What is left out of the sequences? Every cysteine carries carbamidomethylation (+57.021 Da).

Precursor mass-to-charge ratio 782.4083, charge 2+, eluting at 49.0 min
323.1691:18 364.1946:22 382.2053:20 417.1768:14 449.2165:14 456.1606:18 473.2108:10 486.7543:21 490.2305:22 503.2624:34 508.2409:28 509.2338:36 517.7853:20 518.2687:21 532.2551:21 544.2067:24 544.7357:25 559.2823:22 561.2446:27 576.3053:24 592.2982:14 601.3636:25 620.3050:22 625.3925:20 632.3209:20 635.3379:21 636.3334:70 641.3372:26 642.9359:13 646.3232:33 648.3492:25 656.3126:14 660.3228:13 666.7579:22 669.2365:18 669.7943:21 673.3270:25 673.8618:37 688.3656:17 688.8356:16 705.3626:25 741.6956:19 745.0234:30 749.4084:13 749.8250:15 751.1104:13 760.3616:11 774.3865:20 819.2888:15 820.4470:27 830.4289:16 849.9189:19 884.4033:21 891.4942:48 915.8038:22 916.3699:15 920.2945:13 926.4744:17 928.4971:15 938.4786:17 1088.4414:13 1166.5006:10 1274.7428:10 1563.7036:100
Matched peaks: y4 508.2409; y5 +K 636.3334; y6 +L 749.4084; y7 +A 820.4470; y8 +A 891.4942; b6 673.3270; b9 +AAL 928.4971; y4-H2O 490.2305; b6-NH3 656.3126
Proposed sequence: NVAM[Oxidation]QIAALKPQYT (moderate, 75%)

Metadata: Digestion enzyme: trypsin.